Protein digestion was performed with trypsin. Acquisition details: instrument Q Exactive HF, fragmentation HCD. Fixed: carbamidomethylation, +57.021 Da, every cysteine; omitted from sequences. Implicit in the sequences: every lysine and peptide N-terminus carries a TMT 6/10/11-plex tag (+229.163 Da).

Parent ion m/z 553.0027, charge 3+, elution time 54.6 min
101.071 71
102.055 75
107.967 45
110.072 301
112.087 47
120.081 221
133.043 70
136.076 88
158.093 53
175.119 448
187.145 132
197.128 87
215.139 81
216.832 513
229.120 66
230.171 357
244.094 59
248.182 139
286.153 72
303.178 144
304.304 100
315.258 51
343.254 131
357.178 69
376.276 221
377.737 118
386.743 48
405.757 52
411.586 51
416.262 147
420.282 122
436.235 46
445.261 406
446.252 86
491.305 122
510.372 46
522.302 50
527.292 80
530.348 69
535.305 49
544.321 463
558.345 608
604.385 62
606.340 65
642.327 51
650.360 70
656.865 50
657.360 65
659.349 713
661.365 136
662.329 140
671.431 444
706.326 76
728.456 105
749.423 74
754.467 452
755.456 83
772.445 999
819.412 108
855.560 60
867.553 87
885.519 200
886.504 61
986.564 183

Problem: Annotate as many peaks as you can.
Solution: 175.119 -> y1 | 303.178 -> y2 | 416.262 -> y3 | 544.321 -> y4 | 659.349 -> y5 | 885.519 -> y7 | 986.564 -> y8 | 445.261 -> b2 | 558.345 -> b3 | 671.431 -> b4 | 158.093 -> y1-NH3 | 286.153 -> y2-NH3 | 527.292 -> y4-NH3 | 642.327 -> y5-NH3 | 754.467 -> b5-H2O | 755.456 -> b5-NH3 | 867.553 -> b6-H2O | 530.348 -> a3 | 187.145 -> int. TL-CO | 197.128 -> int. TL-H2O | 215.139 -> int. TL | 229.120 -> int. LD | 244.094 -> int. DQ | 357.178 -> int. LDQ | 101.071 -> imm. Q | 112.087 -> imm. R-NH3 | 230.171 -> tag ion

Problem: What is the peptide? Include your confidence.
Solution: {"NTLLTILDQLQR": "99%"}

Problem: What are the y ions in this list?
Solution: y1, y2, y3, y4, y5, y7 and y8.